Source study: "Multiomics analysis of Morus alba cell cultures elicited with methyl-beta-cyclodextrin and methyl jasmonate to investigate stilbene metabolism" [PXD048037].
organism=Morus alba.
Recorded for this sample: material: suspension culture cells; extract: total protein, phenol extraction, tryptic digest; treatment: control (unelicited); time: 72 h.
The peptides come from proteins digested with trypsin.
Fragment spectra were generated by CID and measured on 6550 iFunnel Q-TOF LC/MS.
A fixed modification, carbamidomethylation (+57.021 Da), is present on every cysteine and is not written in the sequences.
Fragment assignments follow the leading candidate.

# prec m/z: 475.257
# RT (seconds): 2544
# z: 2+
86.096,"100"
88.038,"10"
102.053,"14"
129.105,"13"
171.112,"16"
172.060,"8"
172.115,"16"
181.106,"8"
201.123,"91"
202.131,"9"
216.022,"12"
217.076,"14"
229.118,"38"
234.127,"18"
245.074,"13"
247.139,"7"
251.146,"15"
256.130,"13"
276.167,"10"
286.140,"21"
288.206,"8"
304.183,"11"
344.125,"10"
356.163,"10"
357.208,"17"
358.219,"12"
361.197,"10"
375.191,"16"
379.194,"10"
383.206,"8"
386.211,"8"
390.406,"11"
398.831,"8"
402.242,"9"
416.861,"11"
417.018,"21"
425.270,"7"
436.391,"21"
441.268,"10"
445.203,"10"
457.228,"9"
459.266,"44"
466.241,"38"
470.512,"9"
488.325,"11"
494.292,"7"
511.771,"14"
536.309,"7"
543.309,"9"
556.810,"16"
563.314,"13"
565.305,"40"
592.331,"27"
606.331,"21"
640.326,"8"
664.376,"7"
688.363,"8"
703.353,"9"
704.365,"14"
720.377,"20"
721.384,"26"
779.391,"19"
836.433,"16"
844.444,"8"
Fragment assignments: 466.241 [y4]; 565.305 [y5 +V]; 664.376 [y6 +V]; 779.391 [y7 +D]; 836.433 [y8 +G]; 171.112 [b2 +IG]; 286.140 [b3 +D]; 361.197 [y3-H2O]; 86.096 [L/I immonium]; 88.038 [D immonium]
Possible identities:
#1 IGDVVSGFR (0.99)
Elemental formula: C42H68N12O13 | Monoisotopic mass: 948.5029 Da | Cleavages seen: 5 of 8 | Neutral mass: 948.499 Da | Residues whose order the peaks leave open: S6-R9